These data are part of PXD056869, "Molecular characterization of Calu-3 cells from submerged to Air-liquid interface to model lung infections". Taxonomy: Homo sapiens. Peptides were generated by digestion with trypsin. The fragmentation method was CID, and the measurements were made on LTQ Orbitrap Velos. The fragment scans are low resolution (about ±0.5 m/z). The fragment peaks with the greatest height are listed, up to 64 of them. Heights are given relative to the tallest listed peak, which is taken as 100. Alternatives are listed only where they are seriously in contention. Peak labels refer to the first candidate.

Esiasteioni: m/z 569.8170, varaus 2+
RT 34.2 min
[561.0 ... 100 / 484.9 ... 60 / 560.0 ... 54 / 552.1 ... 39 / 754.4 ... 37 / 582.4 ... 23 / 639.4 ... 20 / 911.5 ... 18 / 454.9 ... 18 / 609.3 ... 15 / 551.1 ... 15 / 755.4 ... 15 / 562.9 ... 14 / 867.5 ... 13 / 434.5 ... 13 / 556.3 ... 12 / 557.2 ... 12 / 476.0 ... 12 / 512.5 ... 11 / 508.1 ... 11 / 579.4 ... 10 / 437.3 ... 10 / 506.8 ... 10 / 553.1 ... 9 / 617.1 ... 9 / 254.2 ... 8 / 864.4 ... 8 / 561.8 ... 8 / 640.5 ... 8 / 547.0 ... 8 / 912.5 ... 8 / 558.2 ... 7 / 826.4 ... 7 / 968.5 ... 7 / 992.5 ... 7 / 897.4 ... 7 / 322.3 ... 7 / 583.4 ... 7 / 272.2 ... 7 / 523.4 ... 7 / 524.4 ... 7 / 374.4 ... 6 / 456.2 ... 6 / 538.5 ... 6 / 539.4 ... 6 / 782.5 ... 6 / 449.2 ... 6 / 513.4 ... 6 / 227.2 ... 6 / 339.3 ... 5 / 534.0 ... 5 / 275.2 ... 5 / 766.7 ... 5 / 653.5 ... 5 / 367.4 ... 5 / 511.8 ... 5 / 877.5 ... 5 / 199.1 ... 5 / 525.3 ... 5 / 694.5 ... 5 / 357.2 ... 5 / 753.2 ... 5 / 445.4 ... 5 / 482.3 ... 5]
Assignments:
* 275.2 = y3 +GAK
* 374.4 = y4 +V
* 445.4 = y5 +A
* 582.4 = y6 +H
* 639.4 = y7 +G
* 754.4 = y8 +D
* 867.5 = y9 +I
* 434.5 = y9^2
* 968.5 = y10 +T
* 484.9 = y10^2
* 272.2 = b3 +GLT
* 694.5 = b7
* 864.4 = b9 +AV
* 992.5 = b11 +GA
* 254.2 = b3-H2O
* 367.4 = b4-H2O
* 482.3 = b5-H2O
* 561.0 = parent-H2O^2
* 583.4 = y6 M+1
* 640.5 = y7 M+1
* 755.4 = y8 M+1
Best match: GLTIDGHAVGAK (almost certain)
Modified residues: none
Chemical formula: C49H83N15O16
Cleavages seen: 9 of 11
Source protein: IgGFc-binding protein (FCGBP, Q9Y6R7)
Taxon: Homo sapiens
Precursor neutral mass: 1137.619 Da
Termini: one end was not made by the enzyme